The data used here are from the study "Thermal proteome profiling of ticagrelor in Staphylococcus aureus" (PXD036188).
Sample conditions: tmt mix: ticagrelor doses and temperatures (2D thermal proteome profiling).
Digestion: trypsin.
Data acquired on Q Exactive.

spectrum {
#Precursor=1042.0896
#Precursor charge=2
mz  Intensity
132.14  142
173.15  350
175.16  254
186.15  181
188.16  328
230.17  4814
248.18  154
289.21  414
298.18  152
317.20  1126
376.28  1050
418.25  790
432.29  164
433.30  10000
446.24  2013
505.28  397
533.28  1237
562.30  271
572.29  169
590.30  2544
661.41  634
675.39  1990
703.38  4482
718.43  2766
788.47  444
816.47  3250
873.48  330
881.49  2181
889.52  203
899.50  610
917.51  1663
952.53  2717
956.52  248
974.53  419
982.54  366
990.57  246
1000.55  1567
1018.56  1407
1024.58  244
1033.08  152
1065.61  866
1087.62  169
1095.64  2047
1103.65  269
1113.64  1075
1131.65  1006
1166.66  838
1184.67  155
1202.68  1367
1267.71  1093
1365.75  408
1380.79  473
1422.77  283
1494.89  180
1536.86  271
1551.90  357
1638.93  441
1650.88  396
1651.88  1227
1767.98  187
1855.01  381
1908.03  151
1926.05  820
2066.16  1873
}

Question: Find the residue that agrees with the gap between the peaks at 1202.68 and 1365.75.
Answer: The difference is 163.07, which corresponds to tyrosine (Y), residue mass 163.06.

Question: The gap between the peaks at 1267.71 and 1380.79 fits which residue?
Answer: With a residue mass of 113.08, leucine or isoleucine (L/I) matches the gap of 113.08.

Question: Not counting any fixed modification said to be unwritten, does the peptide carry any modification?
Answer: Yes, it is modified: a TMT 6/10/11-plex tag on the N-terminus and a TMT 6/10/11-plex tag on K16.

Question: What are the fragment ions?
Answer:
433.30	y2
230.17	cleaved tag
703.38	b5
816.47	b6
718.43	y5
952.53	y7
590.30	b4
881.49	y6
446.24	b2
675.39	a5
917.51	b7
1000.55	b8-H2O
1018.56	b8
1202.68	b10
533.28	b3
317.20	b1
1267.71	y10
1113.64	b9-H2O
376.28	y1
1131.65	b9
1065.61	y8
1166.66	y9
418.25	a2
661.41	y4
899.50	b7-H2O
1380.79	y11
788.47	a6
289.21	a1
1365.75	b11
505.28	a3
1650.88	b14
1422.77	b12
562.30	a4
1103.65	a9
990.57	a8
889.52	a7
572.29	b4-H2O
1184.67	b10-H2O
1033.08	precursor-H2O^2

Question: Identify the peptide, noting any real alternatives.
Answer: [TMT6plex]-SESGLLTTIAYGIDGK[TMT6plex] [95%]